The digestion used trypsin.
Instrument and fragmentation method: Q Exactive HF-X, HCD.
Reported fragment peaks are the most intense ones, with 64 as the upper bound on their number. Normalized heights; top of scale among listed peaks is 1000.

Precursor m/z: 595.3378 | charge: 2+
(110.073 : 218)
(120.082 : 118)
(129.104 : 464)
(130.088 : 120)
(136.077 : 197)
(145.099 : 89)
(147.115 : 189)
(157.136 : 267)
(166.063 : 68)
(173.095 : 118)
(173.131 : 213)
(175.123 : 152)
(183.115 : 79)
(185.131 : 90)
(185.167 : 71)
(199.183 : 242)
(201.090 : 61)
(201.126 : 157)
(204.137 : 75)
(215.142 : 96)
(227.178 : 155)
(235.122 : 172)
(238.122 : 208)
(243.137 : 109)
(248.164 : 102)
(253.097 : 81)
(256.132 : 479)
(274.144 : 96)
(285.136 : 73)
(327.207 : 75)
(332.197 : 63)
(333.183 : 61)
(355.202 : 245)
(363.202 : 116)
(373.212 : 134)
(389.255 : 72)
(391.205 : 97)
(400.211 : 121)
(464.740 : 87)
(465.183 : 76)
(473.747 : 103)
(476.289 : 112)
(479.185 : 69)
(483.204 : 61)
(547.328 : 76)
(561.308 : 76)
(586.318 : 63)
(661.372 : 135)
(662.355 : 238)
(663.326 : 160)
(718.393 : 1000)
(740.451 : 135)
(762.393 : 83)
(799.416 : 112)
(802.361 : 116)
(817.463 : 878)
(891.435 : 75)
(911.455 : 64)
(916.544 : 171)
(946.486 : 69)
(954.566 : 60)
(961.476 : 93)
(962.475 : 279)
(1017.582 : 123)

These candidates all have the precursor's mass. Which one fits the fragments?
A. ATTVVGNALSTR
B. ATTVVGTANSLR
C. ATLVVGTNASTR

Candidate A. Matched b and y ions by option: 10 for A, 7 for B and 3 for C.

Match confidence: high, 99%
Fragment assignments: y7+ 718.393 | y8+ 817.463 | b3-H2O+ 256.132 | b4-H2O+ 355.202 | y1+ 175.123 | y6+ 661.372 | b4+ 373.212 | y10+ 1017.582 | b2+ 173.095 | y3+ 363.202 | y4+ 476.289 | b3+ 274.144 | a2+ 145.099 | y5+ 547.328